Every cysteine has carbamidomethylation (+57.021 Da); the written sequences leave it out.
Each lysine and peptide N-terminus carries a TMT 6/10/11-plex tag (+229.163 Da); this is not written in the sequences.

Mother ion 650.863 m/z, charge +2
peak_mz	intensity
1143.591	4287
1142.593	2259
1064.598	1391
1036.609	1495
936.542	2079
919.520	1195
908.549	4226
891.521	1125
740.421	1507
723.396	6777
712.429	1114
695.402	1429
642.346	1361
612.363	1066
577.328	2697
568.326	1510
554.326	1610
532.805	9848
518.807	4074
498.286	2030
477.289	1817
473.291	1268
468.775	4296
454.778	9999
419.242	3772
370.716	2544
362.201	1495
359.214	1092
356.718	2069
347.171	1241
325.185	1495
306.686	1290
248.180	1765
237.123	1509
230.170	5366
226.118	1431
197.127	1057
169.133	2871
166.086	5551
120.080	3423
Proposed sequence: ERPQPVQAF, 0.99
Mods: only the fixed ones; Formula: C56[13C]4H94N15[15N]O16; Cleavages seen: 7 of 8; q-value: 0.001; Source protein: Uncharacterized protein C1orf198 (C1orf198, Q9H425); Organism: Homo sapiens; Observed mass: 1299.711 Da; Termini: one end was not made by the enzyme
Fragment annotation: 120.080 [imm F], 166.086 [y1], 169.133 [int PV-CO], 197.127 [int PV], 226.118 [int PQ], 230.170 [whole tag], 237.123 [y2], 325.185 [int QPV], 347.171 [y3-H2O], 359.214 [b1], 362.201 [b4-NH3(2+)], 370.716 [b4(2+)], 419.242 [b5(2+)], 468.775 [b6(2+)], 498.286 [b2-NH3], 532.805 [b7(2+)], 568.326 [b8(2+)], 612.363 [b3], 642.346 [prec-NH3(2+)], 712.429 [a4], 723.396 [b4-NH3], 740.421 [b4], 908.549 [a6], 919.520 [b6-NH3], 936.542 [b6], 1036.609 [a7], 1064.598 [b7]

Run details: Material from Homo sapiens was analysed. Recorded for this sample: strain: SaOS-2; material: osteosarcoma cells; tmt mix: MST4 overexpression and empty vector control, three replicates each. Proteolytic enzyme: trypsin. The mass spectrometer used was Orbitrap Fusion, with HCD as the fragmentation method.